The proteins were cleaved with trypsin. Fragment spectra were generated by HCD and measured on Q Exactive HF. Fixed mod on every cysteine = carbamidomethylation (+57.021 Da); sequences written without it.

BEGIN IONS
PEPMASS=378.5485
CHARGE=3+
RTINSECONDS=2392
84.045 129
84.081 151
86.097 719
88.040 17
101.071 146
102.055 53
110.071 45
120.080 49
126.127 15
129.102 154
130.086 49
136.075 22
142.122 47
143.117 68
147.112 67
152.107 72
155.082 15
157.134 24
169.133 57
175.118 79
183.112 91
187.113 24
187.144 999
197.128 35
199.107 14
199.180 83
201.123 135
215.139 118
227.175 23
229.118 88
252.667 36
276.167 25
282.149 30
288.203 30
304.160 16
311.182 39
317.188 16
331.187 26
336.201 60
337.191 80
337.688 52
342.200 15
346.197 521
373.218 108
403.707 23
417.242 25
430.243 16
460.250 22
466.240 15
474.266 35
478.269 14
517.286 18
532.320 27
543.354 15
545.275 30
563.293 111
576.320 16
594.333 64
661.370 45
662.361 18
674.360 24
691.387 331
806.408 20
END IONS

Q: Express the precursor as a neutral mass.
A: In daltons, 1132.624, from (m/z − 1.00728) × 3.

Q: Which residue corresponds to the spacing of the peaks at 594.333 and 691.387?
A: Observed 97.054, residue mass 97.053, matched to proline (P).

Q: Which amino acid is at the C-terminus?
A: Lysine [K].

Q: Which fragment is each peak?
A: immonium K-NH3 at 84.081, immonium L/I at 86.097, immonium D at 88.040, immonium F at 120.080, y1-H2O at 129.102, y1-NH3 at 130.086, y1 at 147.112, internal PG at 155.082, a2 at 187.144, b2-H2O at 197.128, internal LL-CO at 199.180, internal LD-CO at 201.123, b2 at 215.139, internal LL at 227.175, internal LD at 229.118, internal PGR at 311.182, y6-H2O^2 at 337.191, y6-NH3^2 at 337.688, internal LLD at 342.200, y6^2 at 346.197, y7^2 at 403.707, y8^2 at 460.250, y5-H2O at 576.320, y5 at 594.333, y6-NH3 at 674.360, y6 at 691.387, y7 at 806.408

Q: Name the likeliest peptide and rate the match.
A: TLLDPGRFSK [99%]

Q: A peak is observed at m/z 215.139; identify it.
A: m/z 215.139 is assigned as b2, that is, the first 2 residues (TL), charge 1+.

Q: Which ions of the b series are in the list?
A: b2.

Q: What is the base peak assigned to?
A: Peak m/z 187.144 -> a2: the first 2 residues (TL), charge 1+, minus CO.

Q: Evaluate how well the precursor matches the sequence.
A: That is an error of -0.3 ppm, since the calculated m/z is 378.5486.